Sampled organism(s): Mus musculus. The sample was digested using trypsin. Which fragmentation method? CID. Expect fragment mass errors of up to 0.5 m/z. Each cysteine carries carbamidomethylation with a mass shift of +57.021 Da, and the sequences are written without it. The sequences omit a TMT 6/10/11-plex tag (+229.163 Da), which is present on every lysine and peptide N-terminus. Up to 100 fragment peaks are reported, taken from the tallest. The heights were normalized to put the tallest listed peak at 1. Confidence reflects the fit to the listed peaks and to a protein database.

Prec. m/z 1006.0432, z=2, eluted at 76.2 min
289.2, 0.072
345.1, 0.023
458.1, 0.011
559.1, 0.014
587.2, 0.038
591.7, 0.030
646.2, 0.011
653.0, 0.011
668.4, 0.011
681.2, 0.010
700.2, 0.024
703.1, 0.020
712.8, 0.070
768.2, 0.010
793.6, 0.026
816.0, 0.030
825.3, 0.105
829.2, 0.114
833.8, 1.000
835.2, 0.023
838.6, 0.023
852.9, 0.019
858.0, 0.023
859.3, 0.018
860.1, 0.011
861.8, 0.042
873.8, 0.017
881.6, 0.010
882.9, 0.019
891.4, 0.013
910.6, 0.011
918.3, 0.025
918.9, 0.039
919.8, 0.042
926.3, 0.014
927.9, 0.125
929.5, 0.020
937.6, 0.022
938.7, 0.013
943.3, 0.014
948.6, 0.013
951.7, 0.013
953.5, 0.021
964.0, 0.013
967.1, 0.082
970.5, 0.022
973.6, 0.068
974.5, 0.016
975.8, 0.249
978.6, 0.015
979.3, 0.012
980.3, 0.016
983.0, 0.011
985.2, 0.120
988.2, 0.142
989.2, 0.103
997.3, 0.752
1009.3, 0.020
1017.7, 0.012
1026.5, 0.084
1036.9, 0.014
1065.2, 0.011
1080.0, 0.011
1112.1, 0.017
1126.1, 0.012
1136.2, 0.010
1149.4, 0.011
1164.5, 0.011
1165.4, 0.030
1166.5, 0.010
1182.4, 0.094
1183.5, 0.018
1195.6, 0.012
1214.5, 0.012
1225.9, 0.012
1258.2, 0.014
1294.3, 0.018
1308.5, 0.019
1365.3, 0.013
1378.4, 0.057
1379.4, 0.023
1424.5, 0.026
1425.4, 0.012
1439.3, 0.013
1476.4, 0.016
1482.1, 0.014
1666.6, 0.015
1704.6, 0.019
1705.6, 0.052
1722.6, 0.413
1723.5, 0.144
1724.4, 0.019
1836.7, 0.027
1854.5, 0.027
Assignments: y2 289.2; b1 345.1; b3 587.2; y10^2 591.7; b4 700.2; y6 703.1; y12^2 712.8; y14-H2O^2 or y14-NH3^2 825.3; b5 829.2; y14^2 833.8; b13^2 861.8; b14^2 918.9; b6-H2O 967.1; b6 985.2; prec-H2O^2 997.3; y9 1026.5; y10-NH3 1165.4; y10-NH3+i 1166.5; y10 1182.4; y10+i 1183.5; y12 1424.5; y12+i 1425.4; b13-NH3 1705.6; b13 1722.6; b13+i 1723.5; b14 1836.7
Proposed sequence: DLEIERPILGQNDNR [99%]
Theoretical neutral mass: 2010.0697 Da
Backbone bonds with an ion: 8 of 14
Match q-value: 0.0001
Source protein: Protein NDRG3 (Ndrg3, Q9QYF9)
Protein positions: 234-248
Taxon: Mus musculus